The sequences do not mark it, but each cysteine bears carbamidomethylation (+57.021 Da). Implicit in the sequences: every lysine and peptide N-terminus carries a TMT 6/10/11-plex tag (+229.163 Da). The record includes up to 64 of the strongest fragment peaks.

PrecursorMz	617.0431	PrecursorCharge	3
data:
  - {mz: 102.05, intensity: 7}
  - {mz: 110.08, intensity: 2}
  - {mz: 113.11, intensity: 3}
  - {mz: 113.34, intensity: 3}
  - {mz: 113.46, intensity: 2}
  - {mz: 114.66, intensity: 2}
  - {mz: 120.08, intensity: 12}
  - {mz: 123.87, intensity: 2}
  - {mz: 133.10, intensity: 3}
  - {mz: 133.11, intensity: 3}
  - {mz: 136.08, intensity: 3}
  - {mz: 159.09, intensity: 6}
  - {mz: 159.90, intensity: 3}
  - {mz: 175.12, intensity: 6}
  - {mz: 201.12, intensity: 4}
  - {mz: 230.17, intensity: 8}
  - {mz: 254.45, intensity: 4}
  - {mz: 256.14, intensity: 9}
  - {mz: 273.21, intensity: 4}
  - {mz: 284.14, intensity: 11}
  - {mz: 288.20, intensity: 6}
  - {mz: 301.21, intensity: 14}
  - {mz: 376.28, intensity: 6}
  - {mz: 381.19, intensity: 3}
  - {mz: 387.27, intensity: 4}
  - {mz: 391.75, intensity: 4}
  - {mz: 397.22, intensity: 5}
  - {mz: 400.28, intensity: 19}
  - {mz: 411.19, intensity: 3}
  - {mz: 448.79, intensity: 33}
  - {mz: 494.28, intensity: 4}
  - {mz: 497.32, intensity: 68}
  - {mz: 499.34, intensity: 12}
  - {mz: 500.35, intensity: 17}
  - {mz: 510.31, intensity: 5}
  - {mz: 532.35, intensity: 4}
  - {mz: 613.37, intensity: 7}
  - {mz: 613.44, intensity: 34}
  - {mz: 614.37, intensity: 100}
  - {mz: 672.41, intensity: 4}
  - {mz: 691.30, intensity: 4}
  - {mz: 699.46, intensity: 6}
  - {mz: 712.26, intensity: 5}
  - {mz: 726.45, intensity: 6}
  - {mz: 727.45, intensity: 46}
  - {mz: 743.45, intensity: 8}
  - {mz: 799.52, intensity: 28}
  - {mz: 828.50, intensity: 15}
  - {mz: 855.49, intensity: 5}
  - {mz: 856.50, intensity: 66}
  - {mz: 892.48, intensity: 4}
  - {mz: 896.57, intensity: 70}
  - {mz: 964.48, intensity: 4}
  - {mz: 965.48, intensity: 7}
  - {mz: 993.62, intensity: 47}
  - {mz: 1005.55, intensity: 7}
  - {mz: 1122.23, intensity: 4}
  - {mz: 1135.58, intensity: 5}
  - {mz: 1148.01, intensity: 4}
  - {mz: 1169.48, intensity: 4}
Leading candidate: AVVDLEPPWILVLR
Match confidence: confident
Also possible: none close
Formula: C86[13C]4H146N19[15N]O21
Calculated monoisotopic mass: 1848.1076 Da
Explained intensity: 82%
Bond coverage: 13 of 13
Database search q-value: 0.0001
Source protein: Ig-like domain-containing protein (FCGR2B, A0ABI7XBL7)
Precursor neutral mass: 1848.107 Da
Peak annotations: b4 at 614.37, y7 at 896.57, y8^2 at 497.32, b6 at 856.50, y8 at 993.62, b5 at 727.45, y5 at 613.44, y7^2 at 448.79, y6 at 799.52, b2 at 400.28, y4 at 500.35, a6 at 828.50, b1 at 301.21, b3 at 499.34, internal PW at 284.14, internal PW-CO at 256.14, tag ion at 230.17, imm E at 102.05, y1 at 175.12, imm W at 159.09, a5 at 699.46, y2 at 288.20, internal PWIL at 510.31, internal PWI at 397.22, a1 at 273.21, y6-NH3^2 at 391.75, y3 at 387.27, internal PPWI at 494.28

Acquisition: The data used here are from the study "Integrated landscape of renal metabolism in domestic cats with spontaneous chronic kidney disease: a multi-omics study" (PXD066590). Material from Felis catus was analysed. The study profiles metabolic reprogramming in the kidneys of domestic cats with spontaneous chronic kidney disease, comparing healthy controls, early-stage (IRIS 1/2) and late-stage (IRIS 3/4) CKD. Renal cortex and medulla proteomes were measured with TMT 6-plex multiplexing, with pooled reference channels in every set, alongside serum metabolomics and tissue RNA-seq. Sample details: material: kidney medulla. Digestion enzyme: trypsin. Spectrometer: Orbitrap Fusion Lumos.